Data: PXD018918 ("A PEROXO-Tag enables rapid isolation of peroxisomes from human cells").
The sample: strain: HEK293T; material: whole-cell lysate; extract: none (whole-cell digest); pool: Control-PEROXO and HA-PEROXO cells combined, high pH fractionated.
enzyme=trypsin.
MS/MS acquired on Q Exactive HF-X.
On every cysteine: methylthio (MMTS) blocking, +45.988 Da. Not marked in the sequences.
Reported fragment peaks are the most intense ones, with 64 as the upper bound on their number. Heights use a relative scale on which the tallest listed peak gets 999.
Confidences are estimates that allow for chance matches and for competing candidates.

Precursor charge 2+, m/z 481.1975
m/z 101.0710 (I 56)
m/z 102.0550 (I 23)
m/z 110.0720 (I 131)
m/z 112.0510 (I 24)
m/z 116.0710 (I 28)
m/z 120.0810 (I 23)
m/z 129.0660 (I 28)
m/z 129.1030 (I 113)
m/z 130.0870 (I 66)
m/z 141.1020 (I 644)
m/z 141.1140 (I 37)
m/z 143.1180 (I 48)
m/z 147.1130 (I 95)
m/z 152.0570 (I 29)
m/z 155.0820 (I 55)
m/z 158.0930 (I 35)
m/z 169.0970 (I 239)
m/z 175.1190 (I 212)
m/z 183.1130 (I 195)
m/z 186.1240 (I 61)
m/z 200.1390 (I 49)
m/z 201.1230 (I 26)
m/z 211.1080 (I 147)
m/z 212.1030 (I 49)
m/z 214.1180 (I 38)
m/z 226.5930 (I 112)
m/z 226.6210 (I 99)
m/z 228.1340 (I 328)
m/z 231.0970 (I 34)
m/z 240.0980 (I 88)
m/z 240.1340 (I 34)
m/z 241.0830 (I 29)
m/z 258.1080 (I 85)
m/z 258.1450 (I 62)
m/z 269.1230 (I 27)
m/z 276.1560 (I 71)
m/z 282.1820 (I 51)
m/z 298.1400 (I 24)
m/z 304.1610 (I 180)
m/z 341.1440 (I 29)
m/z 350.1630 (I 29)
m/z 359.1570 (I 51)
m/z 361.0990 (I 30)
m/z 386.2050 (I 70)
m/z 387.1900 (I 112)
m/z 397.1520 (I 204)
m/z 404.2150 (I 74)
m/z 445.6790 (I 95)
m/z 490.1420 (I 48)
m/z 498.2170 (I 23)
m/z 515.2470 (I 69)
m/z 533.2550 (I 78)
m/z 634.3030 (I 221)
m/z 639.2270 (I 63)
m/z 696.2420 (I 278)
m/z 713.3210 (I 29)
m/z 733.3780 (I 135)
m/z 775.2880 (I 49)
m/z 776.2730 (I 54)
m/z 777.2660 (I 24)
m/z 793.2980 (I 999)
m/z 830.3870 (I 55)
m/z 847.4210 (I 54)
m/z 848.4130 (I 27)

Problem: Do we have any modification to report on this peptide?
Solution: No modifications to list.

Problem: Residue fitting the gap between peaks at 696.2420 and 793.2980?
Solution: Difference 97.0560, in line with proline (P) (residue mass 97.0528).

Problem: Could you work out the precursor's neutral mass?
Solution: 960.380 Da, found by subtracting 1.00728 from the m/z and multiplying the difference by 2.

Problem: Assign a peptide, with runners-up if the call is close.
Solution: APPGGCEER
Confidence in the match: high, 99%

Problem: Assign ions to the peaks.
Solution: E immonium (102.0550), a2 (141.1020), internal PG (155.0820), y1-17 (158.0930), b2 (169.0970), y1 (175.1190), internal PGG (212.1030), y2 (304.1610), internal PGGC (361.0990), y7^2 (397.1520), y8^2 (445.6790), internal PGGCE (490.1420), y5 (639.2270), y6 (696.2420), y7-18 (775.2880), y7-17 (776.2730), y7 (793.2980)

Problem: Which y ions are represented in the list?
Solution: y1, y2, y5, y6, y7 and y8.

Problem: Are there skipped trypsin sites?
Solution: There are none.